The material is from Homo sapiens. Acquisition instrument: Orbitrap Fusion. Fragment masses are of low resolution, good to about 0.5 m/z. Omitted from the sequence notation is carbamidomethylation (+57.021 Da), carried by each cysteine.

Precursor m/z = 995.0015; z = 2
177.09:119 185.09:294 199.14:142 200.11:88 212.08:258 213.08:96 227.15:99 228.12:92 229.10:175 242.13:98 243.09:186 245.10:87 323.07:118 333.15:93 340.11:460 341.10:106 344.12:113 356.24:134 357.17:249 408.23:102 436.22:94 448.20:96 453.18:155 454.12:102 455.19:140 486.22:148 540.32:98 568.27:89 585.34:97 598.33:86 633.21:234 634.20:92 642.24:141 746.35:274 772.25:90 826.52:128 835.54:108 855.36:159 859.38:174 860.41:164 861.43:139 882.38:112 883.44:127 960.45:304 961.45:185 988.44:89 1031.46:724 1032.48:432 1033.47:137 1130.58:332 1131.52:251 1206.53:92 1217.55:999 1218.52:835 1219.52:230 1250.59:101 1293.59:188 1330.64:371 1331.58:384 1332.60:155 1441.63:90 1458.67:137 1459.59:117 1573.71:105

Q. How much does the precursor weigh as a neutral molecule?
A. Neutral mass = 2 × (m/z − 1.00728) = 1987.988 Da.

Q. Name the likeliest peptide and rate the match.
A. GFDPNQLSVATLLFEGDR(+10.01)
Confidence: very strong

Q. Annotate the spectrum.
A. 177.09 -> a(2); 185.09 -> y(1); 340.11 -> y(3)-NH3; 357.17 -> y(3); 486.22 -> y(4); 633.21 -> y(5); 634.20 -> y(5) M+1; 642.24 -> b(6)-NH3; 746.35 -> y(6); 772.25 -> b(7); 835.54 -> y(15)++; 859.38 -> b(8) or y(7); 960.45 -> y(8); 961.45 -> y(8) M+1; 1031.46 -> y(9); 1032.48 -> y(9) M+1; 1130.58 -> y(10); 1131.52 -> y(10) M+1; 1217.55 -> y(11); 1218.52 -> y(11) M+1; 1330.64 -> y(12); 1331.58 -> y(12) M+1; 1458.67 -> y(13); 1459.59 -> y(13) M+1

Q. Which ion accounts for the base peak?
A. The peak at m/z 1217.55 is the ion y(11), which here means the last 11 residues (SVATLLFEGDR), charge 1+.

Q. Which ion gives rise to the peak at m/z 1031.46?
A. At m/z 1031.46 the ion is y(9), which denotes the last 9 residues (ATLLFEGDR), charge 1+.